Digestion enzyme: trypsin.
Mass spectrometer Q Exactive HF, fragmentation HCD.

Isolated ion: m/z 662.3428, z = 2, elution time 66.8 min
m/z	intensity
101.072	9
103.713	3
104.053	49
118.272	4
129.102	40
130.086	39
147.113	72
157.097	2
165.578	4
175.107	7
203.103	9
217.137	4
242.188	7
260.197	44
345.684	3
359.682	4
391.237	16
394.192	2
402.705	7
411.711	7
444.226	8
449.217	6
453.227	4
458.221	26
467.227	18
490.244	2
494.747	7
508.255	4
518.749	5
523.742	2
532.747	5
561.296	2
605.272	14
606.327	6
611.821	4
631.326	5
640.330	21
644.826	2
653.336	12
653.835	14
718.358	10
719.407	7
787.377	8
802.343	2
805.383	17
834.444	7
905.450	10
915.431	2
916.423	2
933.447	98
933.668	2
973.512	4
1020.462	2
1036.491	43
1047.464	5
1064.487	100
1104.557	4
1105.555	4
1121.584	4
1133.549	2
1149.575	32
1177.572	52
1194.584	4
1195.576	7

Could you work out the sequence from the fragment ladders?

Precursor m/z = 662.3428, charge = 2+, neutral mass = 1322.671 Da.

y ladder from the C-terminus, baseline water + proton = 19.018:
y1 147.113: +128.095 = K
y2 260.197: +113.084 = L/I
y3 391.237: +131.040 = M
y5 606.327: +215.090 = a gap (could be N + T, or Q + S, in either order)
y6 719.407: +113.080 = L/I
y7 834.444: +115.037 = D
y9 1121.584: +287.140 = a gap (could be M + R, or T + W, in either order)
Final y -> MH+: 202.09 = a gap (could be A + M, or C + V, or T + T, in either order)

b ladder (N-terminus first), start = proton (1.007):
b2 203.103: +202.096 = a gap (could be A + M, or C + V, or T + T, in either order)
b4 490.244: +287.141 = a gap (could be M + R, or T + W, in either order)
b5 605.272: +115.028 = D
b6 718.358: +113.086 = L/I
b7 805.383: +87.025 = S
b8 933.447: +128.064 = Q
b9 1064.487: +131.040 = M
b10 1177.572: +113.085 = L/I
From the last b ion to the whole peptide (MH+, less water): 128.10 = K

Combined: <gap 202.096><gap 287.141>DLSQMLK. These steps give only the mass of each gap. Mass does not tell L from I, so L stands for either.

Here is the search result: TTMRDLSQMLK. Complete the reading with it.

202.096 Da is TT, whose residues add up to 202.095.
287.141 Da is MR, whose residues add up to 287.142.
Calculated mass 1322.669 Da; observed 1322.671 Da.

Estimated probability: 99%
Ions assigned: 101.07 Imm-Q; 104.05 Imm-M; 129.10 y1-H2O; 130.09 y1-NH3; 147.11 y1; 175.11 a2; 203.10 b2; 242.19 y2-H2O; 260.20 y2; 359.68 b6^2; 391.24 y3; 394.19 b7-H2O^2; 458.22 b8-H2O^2; 467.23 b8^2; 490.24 b4; 523.74 b9-H2O^2; 532.75 b9^2; 561.30 y9^2; 605.27 b5; 606.33 y5; 611.82 y10^2; 653.34 prec-H2O^2; 653.84 prec-NH3^2; 718.36 b6; 719.41 y6; 787.38 b7-H2O; 805.38 b7; 834.44 y7; 905.45 a8; 915.43 b8-H2O; 916.42 b8-NH3; 933.45 b8; 973.51 y8-NH3; 1036.49 a9; 1047.46 b9-NH3; 1064.49 b9; 1104.56 y9-NH3; 1105.56 y9-NH3 isotope; 1121.58 y9; 1149.58 a10; 1177.57 b10